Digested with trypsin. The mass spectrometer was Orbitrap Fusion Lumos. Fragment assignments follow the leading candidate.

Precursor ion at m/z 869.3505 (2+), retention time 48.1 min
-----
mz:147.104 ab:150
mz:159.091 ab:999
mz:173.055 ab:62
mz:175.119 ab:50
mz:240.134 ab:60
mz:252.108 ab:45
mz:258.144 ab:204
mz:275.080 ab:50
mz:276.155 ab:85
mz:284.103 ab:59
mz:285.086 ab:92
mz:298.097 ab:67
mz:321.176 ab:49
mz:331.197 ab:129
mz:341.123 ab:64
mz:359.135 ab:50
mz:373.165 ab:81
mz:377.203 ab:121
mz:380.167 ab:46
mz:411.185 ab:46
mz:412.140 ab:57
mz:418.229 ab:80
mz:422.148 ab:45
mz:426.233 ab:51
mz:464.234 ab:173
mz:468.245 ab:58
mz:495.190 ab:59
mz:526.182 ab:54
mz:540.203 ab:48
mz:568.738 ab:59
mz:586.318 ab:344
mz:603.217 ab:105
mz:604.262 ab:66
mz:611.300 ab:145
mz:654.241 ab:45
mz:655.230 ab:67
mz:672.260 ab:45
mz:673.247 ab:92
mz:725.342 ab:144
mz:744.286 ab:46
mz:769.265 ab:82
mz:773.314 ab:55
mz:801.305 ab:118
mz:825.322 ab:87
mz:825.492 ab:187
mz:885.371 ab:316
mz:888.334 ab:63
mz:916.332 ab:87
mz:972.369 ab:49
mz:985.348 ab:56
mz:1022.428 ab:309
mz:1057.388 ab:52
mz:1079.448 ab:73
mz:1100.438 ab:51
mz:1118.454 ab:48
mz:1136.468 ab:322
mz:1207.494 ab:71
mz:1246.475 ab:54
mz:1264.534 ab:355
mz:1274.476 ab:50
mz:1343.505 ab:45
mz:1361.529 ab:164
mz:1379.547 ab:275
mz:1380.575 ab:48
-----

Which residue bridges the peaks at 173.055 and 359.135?
Observed 186.080, residue mass 186.079, matched to tryptophan (W).

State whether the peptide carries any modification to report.
Yes. Modification list: deamidation on N4 and carbamidomethylation on C10.

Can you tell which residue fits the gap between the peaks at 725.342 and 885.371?
Gap 160.029: cysteine (C) with carbamidomethylation, residue mass 160.031.

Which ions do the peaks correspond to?
159.09 (imm W) | 173.06 (b2+) | 252.11 (internal GGH) | 258.14 (y2-H2O+) | 275.08 (internal C(cam)N) | 276.16 (y2+) | 298.10 (internal HC(cam)) | 341.12 (b3-H2O+) | 359.14 (b3+) | 377.20 (y3+) | 412.14 (internal HC(cam)N) | 422.15 (internal C(cam)NF) | 464.23 (y4+) | 568.74 (y10++) | 604.26 (y11++) | 611.30 (y5+) | 672.26 (b13-H2O++) | 725.34 (y6+) | 885.37 (y7+) | 1022.43 (y8+) | 1079.45 (y9+) | 1118.45 (y10-H2O+) | 1136.47 (y10+) | 1207.49 (y11+) | 1264.53 (y12+) | 1274.48 (b12+) | 1343.51 (b13-H2O+) | 1361.53 (y13-H2O+) | 1379.55 (y13+)

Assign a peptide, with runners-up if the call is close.
GDWN(deam)GAGGHC(cam)NFSTEK, near certain

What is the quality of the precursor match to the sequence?
The m/z calculates to 869.3497, so the error is +0.9 ppm.